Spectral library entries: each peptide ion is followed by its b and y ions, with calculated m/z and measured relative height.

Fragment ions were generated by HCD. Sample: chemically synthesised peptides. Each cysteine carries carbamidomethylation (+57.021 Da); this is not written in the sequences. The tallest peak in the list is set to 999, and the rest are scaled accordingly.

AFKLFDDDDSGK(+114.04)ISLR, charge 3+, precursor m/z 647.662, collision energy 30
> mz 488.319 abund 999 [y4]
> mz 375.235 abund 749 [y3]
> mz 861.936 abund 460 [y14^2]
> mz 741.347 abund 430 [y12^2]
> mz 787.478 abund 410 [y6]
> mz 460.292 abund 370 [b4]
> mz 797.889 abund 280 [y13^2]
> mz 874.510 abund 260 [y7]
> mz 437.759 abund 230 [y7^2]
> mz 175.119 abund 220 [y1]
> mz 394.243 abund 190 [y6^2]
> mz 730.457 abund 180 [y5]
> mz 365.732 abund 170 [y5^2]
> mz 667.813 abund 150 [y11^2]
> mz 610.299 abund 140 [y10^2]
> mz 989.537 abund 140 [y8]
> mz 1067.468 abund 140 [b9]
> mz 607.360 abund 120 [b5]
> mz 219.113 abund 110 [b2]
> mz 288.203 abund 110 [y2]
> mz 722.387 abund 90 [b6]
> mz 952.441 abund 90 [b8]
> mz 1334.618 abund 90 [y11]
> mz 347.208 abund 80 [b3]
> mz 552.786 abund 70 [y9^2]
> mz 727.333 abund 70 [b12^2]
> mz 1104.564 abund 70 [y9]
> mz 495.272 abund 60 [y8^2]
> mz 837.414 abund 60 [b7]
> mz 1219.591 abund 60 [y10]
> mz 935.471 abund 50 [y15^2]
> mz 1154.500 abund 50 [b10]
> mz 534.238 abund 40 [b9^2]
> mz 1481.687 abund 30 [y12]
> mz 419.211 abund 20 [b7^2]

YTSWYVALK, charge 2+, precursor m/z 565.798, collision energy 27
> mz 866.477 abund 999 [y7]
> mz 265.118 abund 300 [b2]
> mz 967.525 abund 280 [y8]
> mz 593.366 abund 220 [y5]
> mz 779.445 abund 190 [y6]
> mz 331.234 abund 110 [y3]
> mz 430.302 abund 70 [y4]
> mz 147.113 abund 50 [y1]
> mz 260.197 abund 40 [y2]
> mz 433.742 abund 20 [y7^2]
> mz 390.226 abund 10 [y6^2]
> mz 484.266 abund 10 [y8^2]

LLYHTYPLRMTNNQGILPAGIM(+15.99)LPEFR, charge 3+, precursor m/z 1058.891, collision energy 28
> mz 1146.598 abund 999 [y10]
> mz 901.954 abund 628 [b15^2]
> mz 958.496 abund 628 [b16^2]
> mz 1015.038 abund 371 [b17^2]
> mz 573.802 abund 342 [y10^2]
> mz 1192.632 abund 342 [y21^2]
> mz 1324.688 abund 342 [y23^2]
> mz 1259.682 abund 228 [y11]
> mz 1049.545 abund 200 [y9]
> mz 1274.164 abund 200 [y22^2]
> mz 628.345 abund 171 [b5]
> mz 322.187 abund 143 [y2]
> mz 548.283 abund 143 [y4]
> mz 873.443 abund 143 [b14^2]
> mz 227.175 abund 114 [b2]
> mz 527.298 abund 114 [b4]
> mz 630.344 abund 114 [y11^2]
> mz 791.409 abund 114 [b6]
> mz 809.414 abund 114 [b13^2]
> mz 978.508 abund 114 [y8]
> mz 175.119 abund 86 [y1]
> mz 808.402 abund 86 [y6]
> mz 661.367 abund 57 [y5]
> mz 888.461 abund 57 [b7]
> mz 921.486 abund 57 [y7]
> mz 1001.545 abund 57 [b8]
> mz 1127.594 abund 57 [b20^2]
> mz 1393.217 abund 57 [y24^2]
> mz 1429.787 abund 57 [y13]
> mz 226.119 abund 29 [y3^2]
> mz 752.392 abund 29 [b12^2]
> mz 1087.564 abund 29 [y19^2]
> mz 1099.083 abund 29 [b19^2]
> mz 1503.778 abund 29 [b12]

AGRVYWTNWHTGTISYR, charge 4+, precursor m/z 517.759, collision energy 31
> mz 425.214 abund 999 [y3]
> mz 547.299 abund 979 [b5]
> mz 797.415 abund 879 [y7]
> mz 668.326 abund 589 [y11^2]
> mz 696.367 abund 549 [y6]
> mz 467.741 abund 430 [y8^2]
> mz 934.474 abund 400 [y8]
> mz 617.802 abund 320 [y10^2]
> mz 175.119 abund 310 [y1]
> mz 733.378 abund 270 [b6]
> mz 538.298 abund 230 [y4]
> mz 560.780 abund 220 [y9^2]
> mz 285.167 abund 190 [b3]
> mz 367.193 abund 180 [b6^2]
> mz 338.182 abund 170 [y2]
> mz 384.235 abund 140 [b4]
> mz 761.365 abund 140 [y12^2]
> mz 639.346 abund 90 [y5]
> mz 765.865 abund 90 [b13^2]
> mz 636.307 abund 80 [b10^2]
> mz 666.331 abund 80 [y16^3]
> mz 686.831 abund 80 [b11^2]
> mz 567.778 abund 70 [b9^2]
> mz 647.324 abund 60 [y15^3]
> mz 1120.553 abund 60 [y9]
> mz 834.426 abund 40 [b7]
> mz 213.111 abund 30 [y3^2]
> mz 417.716 abund 30 [b7^2]
> mz 948.469 abund 30 [b8]
> mz 1134.548 abund 30 [b9]
> mz 129.066 abund 20 [b2]
> mz 274.153 abund 20 [b5^2]

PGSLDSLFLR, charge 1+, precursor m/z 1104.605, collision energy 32
> mz 635.388 abund 999 [y5]
> mz 175.119 abund 220 [y1]
> mz 470.225 abund 190 [b5]
> mz 817.409 abund 90 [b8]
> mz 670.341 abund 80 [b7]
> mz 557.257 abund 60 [b6]
> mz 930.493 abund 60 [b9]
> mz 288.203 abund 50 [y2]
> mz 355.198 abund 50 [b4]
> mz 435.271 abund 50 [y3]
> mz 548.355 abund 40 [y4]
> mz 750.414 abund 40 [y6]
> mz 950.531 abund 40 [y8]
> mz 242.114 abund 30 [b3]
> mz 1007.552 abund 30 [y9]
> mz 863.499 abund 20 [y7]

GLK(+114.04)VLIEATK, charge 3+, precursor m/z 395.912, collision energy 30
> mz 561.324 abund 999 [y5]
> mz 448.240 abund 839 [y4]
> mz 413.251 abund 789 [b3]
> mz 248.160 abund 539 [y2]
> mz 319.198 abund 460 [y3]
> mz 674.408 abund 450 [y6]
> mz 625.403 abund 420 [b5]
> mz 147.113 abund 410 [y1]
> mz 512.319 abund 400 [b4]
> mz 171.113 abund 250 [b2]
> mz 773.477 abund 110 [y7]
> mz 207.129 abund 80 [b3^2]
> mz 508.311 abund 80 [y8^2]

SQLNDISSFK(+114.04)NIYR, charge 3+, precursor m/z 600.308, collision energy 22
> mz 792.412 abund 999 [y12^2]
> mz 216.098 abund 679 [b2]
> mz 735.870 abund 370 [y11^2]
> mz 565.309 abund 290 [y4]
> mz 338.182 abund 120 [y2]
> mz 329.182 abund 110 [b3]
> mz 564.793 abund 110 [y8^2]
> mz 1128.580 abund 110 [y8]
> mz 678.849 abund 100 [y10^2]
> mz 521.277 abund 80 [y7^2]
> mz 621.336 abund 80 [y9^2]
> mz 477.761 abund 70 [y6^2]
> mz 807.447 abund 70 [y5]
> mz 954.516 abund 60 [y6]
> mz 175.119 abund 50 [y1]
> mz 558.252 abund 50 [b5]
> mz 671.336 abund 50 [b6]
> mz 1041.548 abund 50 [y7]
> mz 451.266 abund 40 [y3]
> mz 404.227 abund 30 [y5^2]

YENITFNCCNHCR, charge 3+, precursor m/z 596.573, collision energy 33
> mz 634.740 abund 999 [y9^2]
> mz 293.113 abund 863 [b2]
> mz 1020.356 abund 500 [y7]
> mz 584.216 abund 484 [y8^2]
> mz 335.150 abund 394 [y2]
> mz 407.156 abund 379 [b3]
> mz 510.681 abund 379 [y7^2]
> mz 906.313 abund 333 [y6]
> mz 1268.472 abund 333 [y9]
> mz 1167.424 abund 303 [y8]
> mz 748.303 abund 272 [y11^2]
> mz 746.282 abund 242 [y5]
> mz 175.119 abund 227 [y1]
> mz 472.209 abund 227 [y3]
> mz 586.251 abund 212 [y4]
> mz 691.282 abund 166 [y10^2]
> mz 453.660 abund 136 [y6^2]
> mz 812.824 abund 121 [y12^2]
> mz 520.240 abund 30 [b4]

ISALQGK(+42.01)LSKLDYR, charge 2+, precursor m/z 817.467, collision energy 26
> mz 338.182 abund 999 [y2]
> mz 1296.752 abund 669 [b12]
> mz 1121.631 abund 440 [y9]
> mz 760.925 abund 290 [y13^2]
> mz 1249.690 abund 270 [y10]
> mz 717.409 abund 240 [y12^2]
> mz 781.420 abund 240 [y6]
> mz 894.504 abund 210 [y7]
> mz 175.119 abund 180 [y1]
> mz 272.160 abund 170 [b3]
> mz 625.349 abund 170 [y10^2]
> mz 681.891 abund 170 [y11^2]
> mz 385.245 abund 70 [b4]
> mz 453.209 abund 50 [y3]
> mz 566.293 abund 50 [y4]

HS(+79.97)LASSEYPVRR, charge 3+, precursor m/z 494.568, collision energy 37
> mz 345.706 abund 999 [y5^2]
> mz 175.119 abund 969 [y1]
> mz 589.320 abund 629 [y10^2]
> mz 532.778 abund 599 [y9^2]
> mz 527.341 abund 480 [y4]
> mz 264.174 abund 440 [y4^2]
> mz 497.259 abund 290 [y8^2]
> mz 305.065 abund 240 [b2]
> mz 690.405 abund 150 [y5]
> mz 489.186 abund 130 [b4]
> mz 453.743 abund 120 [y7^2]
> mz 993.511 abund 100 [y8]
> mz 906.479 abund 70 [y7]
> mz 418.149 abund 60 [b3]
> mz 430.288 abund 60 [y3]
> mz 410.227 abund 50 [y6^2]
> mz 1064.548 abund 50 [y9]
> mz 331.220 abund 40 [y2]
> mz 576.218 abund 30 [b5]
> mz 792.292 abund 30 [b7]

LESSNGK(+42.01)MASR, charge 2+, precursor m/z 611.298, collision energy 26
> mz 979.463 abund 999 [y9]
> mz 243.134 abund 470 [b2]
> mz 691.356 abund 300 [y6]
> mz 892.431 abund 250 [y8]
> mz 464.229 abund 240 [y4]
> mz 490.235 abund 230 [y9^2]
> mz 805.398 abund 210 [y7]
> mz 333.188 abund 140 [y3]
> mz 262.151 abund 100 [y2]
> mz 1108.505 abund 100 [y10]
> mz 330.166 abund 90 [b3]
> mz 634.334 abund 90 [y5]
> mz 403.203 abund 60 [y7^2]
> mz 175.119 abund 30 [y1]
> mz 554.756 abund 20 [y10^2]
> mz 588.262 abund 20 [b6]

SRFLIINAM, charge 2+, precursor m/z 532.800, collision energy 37
> mz 617.377 abund 999 [b5]
> mz 844.504 abund 579 [b7]
> mz 150.058 abund 569 [y1]
> mz 730.461 abund 410 [b6]
> mz 504.293 abund 370 [b4]
> mz 221.095 abund 210 [y2]
> mz 915.541 abund 100 [b8]
> mz 244.140 abund 60 [b2]
> mz 391.209 abund 40 [b3]
> mz 458.274 abund 30 [b8^2]
> mz 335.138 abund 20 [y3]